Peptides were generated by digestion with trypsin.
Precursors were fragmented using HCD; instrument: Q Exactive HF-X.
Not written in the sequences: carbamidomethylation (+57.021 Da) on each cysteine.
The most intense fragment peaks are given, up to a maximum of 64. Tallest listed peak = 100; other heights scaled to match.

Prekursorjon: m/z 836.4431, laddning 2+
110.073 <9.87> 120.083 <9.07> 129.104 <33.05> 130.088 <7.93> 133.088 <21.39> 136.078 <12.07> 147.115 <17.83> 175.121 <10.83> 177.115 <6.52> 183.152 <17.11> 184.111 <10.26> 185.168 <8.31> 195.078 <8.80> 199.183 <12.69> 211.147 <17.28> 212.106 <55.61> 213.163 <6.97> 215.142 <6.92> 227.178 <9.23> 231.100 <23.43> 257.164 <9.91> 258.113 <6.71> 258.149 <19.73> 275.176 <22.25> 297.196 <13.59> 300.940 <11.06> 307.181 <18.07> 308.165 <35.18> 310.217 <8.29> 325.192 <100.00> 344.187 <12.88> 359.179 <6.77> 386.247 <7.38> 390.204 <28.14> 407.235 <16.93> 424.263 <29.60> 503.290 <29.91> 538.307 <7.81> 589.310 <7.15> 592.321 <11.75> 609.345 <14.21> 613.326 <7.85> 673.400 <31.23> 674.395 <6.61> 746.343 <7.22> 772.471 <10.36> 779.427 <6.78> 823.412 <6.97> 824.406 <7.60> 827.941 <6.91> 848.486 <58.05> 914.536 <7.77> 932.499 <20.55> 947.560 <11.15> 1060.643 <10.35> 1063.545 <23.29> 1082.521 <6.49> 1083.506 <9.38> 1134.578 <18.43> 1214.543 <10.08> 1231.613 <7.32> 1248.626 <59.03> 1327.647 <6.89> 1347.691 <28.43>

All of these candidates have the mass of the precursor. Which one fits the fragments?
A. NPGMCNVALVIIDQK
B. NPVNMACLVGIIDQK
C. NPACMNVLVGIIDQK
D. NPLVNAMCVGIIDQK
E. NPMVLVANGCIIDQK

Pick D, NPLVNAMCVGIIDQK. Count the b and y ions that match: 5 for A, 7 for B, 7 for C, 16 for D and 5 for E.

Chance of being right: 99%
Assignments:
* 129.10 = y(1)-H2O
* 130.09 = y(1)-NH3
* 147.12 = y(1)
* 183.15 = internal-PL-CO
* 184.11 = a(2)
* 185.17 = internal-LV-CO
* 195.08 = b(2)-NH3
* 199.18 = internal-II-CO
* 211.15 = internal-PL
* 212.11 = b(2)
* 213.16 = internal-LV
* 227.18 = internal-II
* 257.16 = y(2)-H2O
* 258.15 = y(2)-NH3
* 275.18 = y(2)
* 297.20 = a(3)
* 307.18 = b(3)-H2O
* 308.17 = b(3)-NH3
* 310.22 = internal-PLV
* 325.19 = b(3)
* 390.20 = y(3)
* 407.24 = b(4)-NH3
* 424.26 = b(4)
* 503.29 = y(4)
* 538.31 = b(5)
* 592.32 = b(6)-NH3
* 609.35 = b(6)
* 673.40 = y(6)
* 772.47 = y(7)
* 779.43 = y(14)^2+
* 932.50 = y(8)
* 1063.55 = y(9)
* 1134.58 = y(10)
* 1248.63 = y(11)
* 1347.69 = y(12)